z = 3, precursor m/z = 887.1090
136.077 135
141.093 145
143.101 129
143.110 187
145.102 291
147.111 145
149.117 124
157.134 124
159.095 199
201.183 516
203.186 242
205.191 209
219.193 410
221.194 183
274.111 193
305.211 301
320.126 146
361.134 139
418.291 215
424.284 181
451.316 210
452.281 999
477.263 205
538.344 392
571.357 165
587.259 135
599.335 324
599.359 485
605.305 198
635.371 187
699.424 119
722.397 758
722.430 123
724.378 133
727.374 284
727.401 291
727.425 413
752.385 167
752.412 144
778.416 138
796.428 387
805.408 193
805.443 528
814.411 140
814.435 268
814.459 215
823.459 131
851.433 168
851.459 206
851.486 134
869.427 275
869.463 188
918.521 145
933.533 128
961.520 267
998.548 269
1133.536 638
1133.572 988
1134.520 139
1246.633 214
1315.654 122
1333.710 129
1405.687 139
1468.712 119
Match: [iTRAQ8plex]-GDQFVFYEDWGENMVSK[iTRAQ8plex] (90%)
Elemental formula: C107[13C]14H175N27[15N]2O36S
Error: +6.2 ppm
Explained intensity: 12%
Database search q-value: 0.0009
From protein: Acylamino-acid-releasing enzyme (RNF123, A0ABI7ZM50)
Protein's organism: Felis catus
Precursor neutral mass: 2658.305 Da
Residues the ladder does not order: G1-D2, Q3-F4, F6-V15
Ion assignments:
| m/z | ion |
|---|---|
| 136.077 | immonium Y |
| 159.095 | immonium W |
| 305.211 | cleaved tag |
| 451.316 | y1 |
| 477.263 | b2 |
| 538.344 | y2 |
| 752.385 | b4 |
| 823.459 | a5 |
| 851.459 | b5 |

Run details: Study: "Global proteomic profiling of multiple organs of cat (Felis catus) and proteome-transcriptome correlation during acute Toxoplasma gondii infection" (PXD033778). The material is from Felis catus. Experimental condition: time: 7 days post-infection. Protein cleavage by trypsin. The instrument used was TripleTOF 5600.